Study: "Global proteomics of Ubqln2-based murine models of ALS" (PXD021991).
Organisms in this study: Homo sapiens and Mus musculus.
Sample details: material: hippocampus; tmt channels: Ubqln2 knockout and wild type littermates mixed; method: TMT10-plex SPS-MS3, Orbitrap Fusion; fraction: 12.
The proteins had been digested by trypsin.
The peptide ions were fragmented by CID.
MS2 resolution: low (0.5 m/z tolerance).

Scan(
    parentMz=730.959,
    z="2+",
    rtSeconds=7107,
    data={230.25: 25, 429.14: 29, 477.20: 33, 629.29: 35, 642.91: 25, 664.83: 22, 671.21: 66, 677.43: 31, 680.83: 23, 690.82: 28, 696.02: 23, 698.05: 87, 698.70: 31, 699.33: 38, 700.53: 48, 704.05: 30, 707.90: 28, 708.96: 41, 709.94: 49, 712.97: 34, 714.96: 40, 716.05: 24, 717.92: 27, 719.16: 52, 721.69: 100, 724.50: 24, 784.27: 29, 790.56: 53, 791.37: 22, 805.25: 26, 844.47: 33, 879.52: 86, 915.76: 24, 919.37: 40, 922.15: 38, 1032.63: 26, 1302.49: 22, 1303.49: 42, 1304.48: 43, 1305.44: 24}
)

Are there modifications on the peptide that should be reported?
Yes, the following: a TMT 6/10/11-plex tag on the N-terminus and a TMT 6/10/11-plex tag on K9.

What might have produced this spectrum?
1. [+229.1629]-AQLELSLTK[+229.1629] 0.98

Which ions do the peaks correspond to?
477.20: y2
677.43: y4
790.56: y5
919.37: y6
1032.63: y7
429.14: b2
671.21: b4
784.27: b5
721.69: precursor-H2O 2+
791.37: y5 M+1